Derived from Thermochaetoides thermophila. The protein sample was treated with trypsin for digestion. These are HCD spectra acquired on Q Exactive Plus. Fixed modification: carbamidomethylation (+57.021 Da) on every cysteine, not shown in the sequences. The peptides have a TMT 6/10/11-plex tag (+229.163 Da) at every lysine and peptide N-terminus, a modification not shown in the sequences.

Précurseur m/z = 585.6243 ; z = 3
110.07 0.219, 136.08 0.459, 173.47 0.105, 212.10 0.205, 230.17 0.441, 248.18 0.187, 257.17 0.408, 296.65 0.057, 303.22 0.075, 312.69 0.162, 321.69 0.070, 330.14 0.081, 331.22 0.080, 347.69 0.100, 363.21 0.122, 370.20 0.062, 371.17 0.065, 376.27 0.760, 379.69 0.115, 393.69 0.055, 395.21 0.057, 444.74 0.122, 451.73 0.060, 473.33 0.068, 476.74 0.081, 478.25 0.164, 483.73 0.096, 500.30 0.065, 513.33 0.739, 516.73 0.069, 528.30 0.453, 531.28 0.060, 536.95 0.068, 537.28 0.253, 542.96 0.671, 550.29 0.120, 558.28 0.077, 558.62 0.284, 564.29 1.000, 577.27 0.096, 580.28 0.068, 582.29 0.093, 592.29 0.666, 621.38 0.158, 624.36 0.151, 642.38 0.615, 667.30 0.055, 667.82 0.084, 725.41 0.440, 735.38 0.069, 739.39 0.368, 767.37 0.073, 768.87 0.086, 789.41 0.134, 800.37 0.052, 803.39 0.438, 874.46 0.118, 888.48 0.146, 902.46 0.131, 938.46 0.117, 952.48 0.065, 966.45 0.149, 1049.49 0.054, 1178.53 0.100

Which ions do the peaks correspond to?
Imm-H 110.07 | Imm-Y 136.08 | int(NP) 212.10 | whole tag 230.17 | y2^2 257.17 | a1 303.22 | y3-18^2 312.69 | y3^2 321.69 | b1 331.22 | y4-64^2 363.21 | y1 376.27 | y4^2 395.21 | y5-64^2 444.74 | y5^2 476.74 | b2 478.25 | y2 513.33 | b3-64 528.30 | y7-64^2 550.29 | prec-64^3 564.29 | y7^2 582.29 | b3 592.29 | y3-18 624.36 | y3 642.38 | y4-64 725.41 | b5-64 739.39 | y4 789.41 | b5 803.39 | y5-64 888.48 | b6-64 902.46 | a6 938.46 | y5 952.48 | b6 966.45 | y6-17 1049.49 | b8-64 1178.53

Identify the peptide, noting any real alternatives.
- TM[Oxidation]NPNYM[Oxidation]EHK	very strong

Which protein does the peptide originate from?
Glycogen synthase kinase 3-like protein (CTHT_0061960, G0SE04, Chaetomium thermophilum), residues 262 to 271.

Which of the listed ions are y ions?
y1, y2, y3, y4, y5 and y7.

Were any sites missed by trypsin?
No missed sites.

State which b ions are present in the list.
b1, b2, b3, b5 and b6.